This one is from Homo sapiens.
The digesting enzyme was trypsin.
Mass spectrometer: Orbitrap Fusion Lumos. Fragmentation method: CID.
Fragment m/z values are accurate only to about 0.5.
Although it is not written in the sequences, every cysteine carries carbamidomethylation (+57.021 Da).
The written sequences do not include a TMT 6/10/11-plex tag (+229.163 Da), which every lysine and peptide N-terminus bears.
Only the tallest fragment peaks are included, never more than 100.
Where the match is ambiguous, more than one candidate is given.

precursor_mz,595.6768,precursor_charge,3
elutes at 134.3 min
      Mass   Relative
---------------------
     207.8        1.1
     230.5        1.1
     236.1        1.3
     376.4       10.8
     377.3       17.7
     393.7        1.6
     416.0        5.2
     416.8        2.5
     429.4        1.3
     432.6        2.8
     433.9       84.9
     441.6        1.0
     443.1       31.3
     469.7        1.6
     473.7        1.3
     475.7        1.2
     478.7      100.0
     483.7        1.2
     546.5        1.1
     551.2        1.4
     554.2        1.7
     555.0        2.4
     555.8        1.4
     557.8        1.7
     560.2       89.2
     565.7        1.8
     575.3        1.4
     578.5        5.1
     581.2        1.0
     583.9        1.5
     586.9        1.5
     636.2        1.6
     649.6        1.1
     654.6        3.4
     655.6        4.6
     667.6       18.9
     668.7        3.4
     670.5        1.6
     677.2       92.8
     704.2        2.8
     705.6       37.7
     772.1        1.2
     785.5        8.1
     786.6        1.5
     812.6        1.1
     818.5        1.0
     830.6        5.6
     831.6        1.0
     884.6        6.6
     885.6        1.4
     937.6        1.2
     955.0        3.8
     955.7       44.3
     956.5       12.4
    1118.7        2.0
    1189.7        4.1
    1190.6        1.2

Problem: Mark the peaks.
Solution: 376.4 y1 +K, 667.6 y4 +AYG, 830.6 y5 +Y, 416.0 y5(2+), 785.5 b5, 884.6 b6 +V, 443.1 b6(2+), 955.7 b7 +A, 478.7 b7(2+), 1118.7 b8 +Y, 560.2 b8(2+), 1189.7 b9 +A, 677.2 b10(2+) +Y, 705.6 b11(2+) +G, 578.5 y3-H2O, 433.9 b6-H2O(2+), 668.7 y4 13C, 786.6 b5 13C, 831.6 y5 13C, 885.6 b6 13C, 956.5 b7 13C, 1190.6 b9 13C

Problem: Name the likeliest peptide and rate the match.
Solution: DVLLDVAYAYGK, 0.99

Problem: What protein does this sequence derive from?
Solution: FAST kinase domain-containing protein 4 (TBRG4, Q969Z0), residues 293 to 304.

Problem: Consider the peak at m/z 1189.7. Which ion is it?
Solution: The ion observed at m/z 1189.7 is b9. It represents the first 9 residues (DVLLDVAYA), charge 1+.

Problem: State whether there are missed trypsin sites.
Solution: No.

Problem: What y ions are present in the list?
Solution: y1, y4 and y5.